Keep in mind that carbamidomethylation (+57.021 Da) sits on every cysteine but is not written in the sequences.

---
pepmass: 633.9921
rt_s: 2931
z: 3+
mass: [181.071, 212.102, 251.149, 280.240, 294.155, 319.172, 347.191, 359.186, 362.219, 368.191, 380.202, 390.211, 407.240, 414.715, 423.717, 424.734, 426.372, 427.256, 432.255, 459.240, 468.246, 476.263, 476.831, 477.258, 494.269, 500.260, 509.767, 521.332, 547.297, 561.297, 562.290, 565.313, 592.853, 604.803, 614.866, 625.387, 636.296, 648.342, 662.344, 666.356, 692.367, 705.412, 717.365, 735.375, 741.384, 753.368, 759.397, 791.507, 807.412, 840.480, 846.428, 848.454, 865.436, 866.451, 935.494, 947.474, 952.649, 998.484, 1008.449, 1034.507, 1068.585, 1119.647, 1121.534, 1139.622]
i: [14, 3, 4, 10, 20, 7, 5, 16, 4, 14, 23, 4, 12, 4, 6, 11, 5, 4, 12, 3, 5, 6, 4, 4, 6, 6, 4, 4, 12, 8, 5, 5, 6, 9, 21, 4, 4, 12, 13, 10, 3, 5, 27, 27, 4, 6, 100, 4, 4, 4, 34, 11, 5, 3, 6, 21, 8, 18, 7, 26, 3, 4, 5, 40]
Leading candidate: [Carbamyl]-HIISATSLSTSPTELGSR (fairly high, 90%)
Mods: carbamylation on the N-terminus | Elemental formula: C79H134N24O30 | Monoisotopic mass: 1898.9698 Da | Precursor mass error: -8.0 ppm | Bond coverage: 14 of 17 | Residues whose order the peaks leave open: S7-L8, G16-R18
Interpreted peaks:
* 181.071 = b1
* 294.155 = b2
* 319.172 = y3
* 368.191 = b7-H2O++
* 380.202 = y7++
* 407.240 = b3
* 414.715 = y8-H2O++
* 423.717 = y8++
* 424.734 = b8-H2O++
* 432.255 = y4
* 468.246 = b9-H2O++
* 476.263 = b4-H2O
* 477.258 = b9++
* 494.269 = b4
* 547.297 = b5-H2O
* 561.297 = y5
* 562.290 = b11-H2O++
* 565.313 = b5
* 648.342 = b6-H2O
* 662.344 = y6
* 666.356 = b6
* 735.375 = b7-H2O
* 741.384 = y7-H2O
* 759.397 = y7
* 846.428 = y8
* 848.454 = b8-H2O
* 935.494 = b9-H2O
* 947.474 = y9
* 1034.507 = y10

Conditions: This one is from Homo sapiens. The sample: strain: BT-474; material: cultured breast cancer cells; extract: full proteome, hydrophilic strong anion exchange fractionation; fraction: 4. The peptides come from proteins digested with trypsin. Fragmentation = HCD.